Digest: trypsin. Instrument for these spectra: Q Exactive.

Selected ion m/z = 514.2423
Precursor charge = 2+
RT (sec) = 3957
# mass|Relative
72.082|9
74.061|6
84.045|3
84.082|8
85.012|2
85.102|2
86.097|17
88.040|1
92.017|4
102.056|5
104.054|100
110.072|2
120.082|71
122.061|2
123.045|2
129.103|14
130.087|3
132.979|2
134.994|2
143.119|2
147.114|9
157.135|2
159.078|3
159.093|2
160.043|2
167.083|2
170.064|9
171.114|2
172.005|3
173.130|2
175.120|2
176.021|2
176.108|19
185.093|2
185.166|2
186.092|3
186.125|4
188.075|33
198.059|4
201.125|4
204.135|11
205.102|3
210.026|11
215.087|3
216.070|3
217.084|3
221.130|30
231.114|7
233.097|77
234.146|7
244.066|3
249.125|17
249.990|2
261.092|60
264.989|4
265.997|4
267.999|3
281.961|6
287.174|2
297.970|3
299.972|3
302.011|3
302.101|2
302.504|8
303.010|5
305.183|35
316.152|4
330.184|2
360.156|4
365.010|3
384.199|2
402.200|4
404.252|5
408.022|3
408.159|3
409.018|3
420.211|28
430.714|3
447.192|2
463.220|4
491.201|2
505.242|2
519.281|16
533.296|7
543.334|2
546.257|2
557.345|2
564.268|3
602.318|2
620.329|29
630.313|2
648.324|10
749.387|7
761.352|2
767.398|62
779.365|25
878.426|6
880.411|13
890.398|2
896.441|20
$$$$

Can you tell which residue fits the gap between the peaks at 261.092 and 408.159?
A residue mass of 147.068, that of phenylalanine (F), matches the observed gap of 147.067.

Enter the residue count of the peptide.
9 residues long.

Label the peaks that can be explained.
147.114 -> y1, 204.135 -> y2, 305.183 -> y3, 420.211 -> y4, 519.281 -> y5, 620.329 -> y6, 767.398 -> y7, 384.199 -> y7(2+), 896.441 -> y8, 261.092 -> b2, 408.159 -> b3, 129.103 -> y1-18, 130.087 -> y1-17, 186.125 -> y2-18, 287.174 -> y3-18, 402.200 -> y4-18, 602.318 -> y6-18, 749.387 -> y7-18, 878.426 -> y8-18, 491.201 -> b4-18, 233.097 -> a2, 505.242 -> p-18(2+), 159.078 -> int. TG, 173.130 -> int. TV-28, 201.125 -> int. TV, 217.084 -> int. DT, 221.130 -> int. FT-28, 231.114 -> int. FT-18, 249.125 -> int. FT, 316.152 -> int. TVD, 463.220 -> int. FTVD, 72.082 -> immonium V, 74.061 -> immonium T, 84.045 -> immonium E-18, 84.082 -> immonium K-17, 88.040 -> immonium D, 102.056 -> immonium E, 104.054 -> immonium M, 120.082 -> immonium F

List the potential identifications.
MEFTVDTGK - 99%

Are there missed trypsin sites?
The peptide contains none.